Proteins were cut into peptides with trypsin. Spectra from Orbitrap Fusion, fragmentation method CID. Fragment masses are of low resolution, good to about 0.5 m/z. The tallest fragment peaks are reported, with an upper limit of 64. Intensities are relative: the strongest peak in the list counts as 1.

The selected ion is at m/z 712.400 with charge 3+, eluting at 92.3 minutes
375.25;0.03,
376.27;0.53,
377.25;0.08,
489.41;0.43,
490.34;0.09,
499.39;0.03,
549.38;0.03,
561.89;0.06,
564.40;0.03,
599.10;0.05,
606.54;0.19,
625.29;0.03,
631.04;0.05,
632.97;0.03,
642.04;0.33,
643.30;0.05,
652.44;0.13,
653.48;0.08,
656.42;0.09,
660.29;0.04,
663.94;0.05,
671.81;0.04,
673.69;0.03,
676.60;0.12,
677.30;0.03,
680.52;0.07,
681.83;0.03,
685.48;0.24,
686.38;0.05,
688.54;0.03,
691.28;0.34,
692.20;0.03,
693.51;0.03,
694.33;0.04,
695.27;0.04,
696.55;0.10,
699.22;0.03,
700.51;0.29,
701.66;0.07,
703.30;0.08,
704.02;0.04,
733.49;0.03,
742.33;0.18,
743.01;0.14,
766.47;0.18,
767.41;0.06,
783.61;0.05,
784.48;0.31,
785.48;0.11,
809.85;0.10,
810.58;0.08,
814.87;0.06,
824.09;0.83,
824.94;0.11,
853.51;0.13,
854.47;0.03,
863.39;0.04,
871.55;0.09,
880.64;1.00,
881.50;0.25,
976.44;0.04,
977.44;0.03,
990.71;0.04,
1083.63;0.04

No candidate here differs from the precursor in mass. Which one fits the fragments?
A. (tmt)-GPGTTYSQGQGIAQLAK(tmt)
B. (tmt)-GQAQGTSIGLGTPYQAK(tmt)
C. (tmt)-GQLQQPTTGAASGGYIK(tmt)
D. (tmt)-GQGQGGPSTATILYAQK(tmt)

The answer is (tmt)-GQLQQPTTGAASGGYIK(tmt), option C.

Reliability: high
Peak identities: 376.27 y_1, 377.25 y_1 isotope, 489.41 y_2, 490.34 y_2 isotope, 606.54 b_10^2, 642.04 b_11^2, 652.44 y_3, 656.42 b_4, 676.60 y_12^2 or b_12-H2O^2, 685.48 b_12^2, 742.33 b_14^2, 766.47 y_5, 784.48 b_5, 785.48 b_5 isotope, 824.09 b_15^2, 853.51 y_6, 854.47 y_6 isotope, 871.55 b_16-H2O^2, 880.64 b_16^2, 1083.63 b_8